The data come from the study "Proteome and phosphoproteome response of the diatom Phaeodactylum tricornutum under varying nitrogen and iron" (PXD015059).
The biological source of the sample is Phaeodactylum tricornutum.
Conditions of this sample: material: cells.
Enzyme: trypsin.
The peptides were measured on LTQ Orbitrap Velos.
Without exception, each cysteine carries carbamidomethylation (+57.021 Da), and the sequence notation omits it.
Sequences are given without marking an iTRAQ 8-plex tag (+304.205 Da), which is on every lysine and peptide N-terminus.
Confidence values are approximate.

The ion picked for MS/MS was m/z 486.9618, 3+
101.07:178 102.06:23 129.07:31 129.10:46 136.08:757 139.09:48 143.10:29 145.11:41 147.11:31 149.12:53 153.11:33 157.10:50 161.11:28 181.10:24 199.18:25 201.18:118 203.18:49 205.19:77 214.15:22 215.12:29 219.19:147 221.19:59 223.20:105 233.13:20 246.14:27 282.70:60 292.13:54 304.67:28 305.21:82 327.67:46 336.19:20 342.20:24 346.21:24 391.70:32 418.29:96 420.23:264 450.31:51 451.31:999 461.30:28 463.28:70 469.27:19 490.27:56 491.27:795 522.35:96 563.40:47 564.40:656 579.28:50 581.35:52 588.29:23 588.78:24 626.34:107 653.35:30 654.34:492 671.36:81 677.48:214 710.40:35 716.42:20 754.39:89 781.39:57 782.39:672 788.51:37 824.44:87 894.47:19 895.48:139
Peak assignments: y_1 = 451.31, y_2 = 564.40, y_2^2+ = 282.70, y_3 = 677.48, b_1 = 420.23, b_2 = 491.27, b_3 = 654.34, b_4 = 782.39, b_5 = 895.48, y_4-17 = 788.51, a_2 = 463.28, a_3 = 626.34, a_4 = 754.39, internal YQ = 292.13, imm(Q) = 101.07, imm(Y) = 136.08, whole tag = 305.21
Best candidate: DAYQILK (99%)
Modified residues: only the fixed ones | Elemental formula: C53[13C]14H111N15[15N]2O18 | Precursor mass error: -4.6 ppm | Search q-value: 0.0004 | Protein: assimilatory sulfite reductase (ferredoxin) (PHATRDRAFT_24374, B7FRM6) | Position in protein: 82-88 | Taxon: Phaeodactylum tricornutum | Residues whose order the peaks leave open: none